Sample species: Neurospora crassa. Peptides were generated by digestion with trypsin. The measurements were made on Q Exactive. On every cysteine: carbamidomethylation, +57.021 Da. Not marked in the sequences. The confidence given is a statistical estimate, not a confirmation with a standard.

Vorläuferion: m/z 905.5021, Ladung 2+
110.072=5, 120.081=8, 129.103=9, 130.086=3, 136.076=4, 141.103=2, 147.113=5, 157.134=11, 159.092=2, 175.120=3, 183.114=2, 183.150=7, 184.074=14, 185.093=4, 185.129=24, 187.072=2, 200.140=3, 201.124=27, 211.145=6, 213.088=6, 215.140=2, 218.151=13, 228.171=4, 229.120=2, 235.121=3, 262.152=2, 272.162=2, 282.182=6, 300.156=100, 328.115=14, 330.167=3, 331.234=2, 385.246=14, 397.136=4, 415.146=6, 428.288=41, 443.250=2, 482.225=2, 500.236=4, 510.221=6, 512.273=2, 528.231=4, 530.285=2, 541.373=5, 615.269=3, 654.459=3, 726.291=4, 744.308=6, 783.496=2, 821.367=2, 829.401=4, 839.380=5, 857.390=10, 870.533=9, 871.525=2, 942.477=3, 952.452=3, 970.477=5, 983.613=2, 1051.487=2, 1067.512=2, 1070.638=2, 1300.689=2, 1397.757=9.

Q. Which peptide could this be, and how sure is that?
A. {"LADIPDDSLSELLPIAK": 0.90}

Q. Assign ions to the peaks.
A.
129.103 → y1-H2O
130.086 → y1-NH3
147.113 → y1
157.134 → a2
183.150 → internal IP-CO
185.093 → internal PD-CO
185.129 → b2
187.072 → internal AD
200.140 → y2-H2O
201.124 → y2-NH3
211.145 → internal IP
213.088 → internal PD
218.151 → y2
229.120 → internal DI
272.162 → a3
282.182 → internal PIA
300.156 → b3
328.115 → internal PDD
330.167 → internal LSE
331.234 → y3
415.146 → internal PDDS
428.288 → y4
443.250 → internal LSEL
528.231 → internal PDDSL
541.373 → y5
654.459 → y6
783.496 → y7
870.533 → y8
983.613 → y9
1070.638 → y10
1300.689 → y12
1397.757 → y13

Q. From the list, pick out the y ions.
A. y1, y2, y3, y4, y5, y6, y7, y8, y9, y10, y12 and y13.

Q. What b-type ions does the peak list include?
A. b2 and b3.

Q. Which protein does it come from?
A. Adenosine 5'-monophosphoramidase HNT1 (NCU06876, Q7S3H7), residues 111 to 127.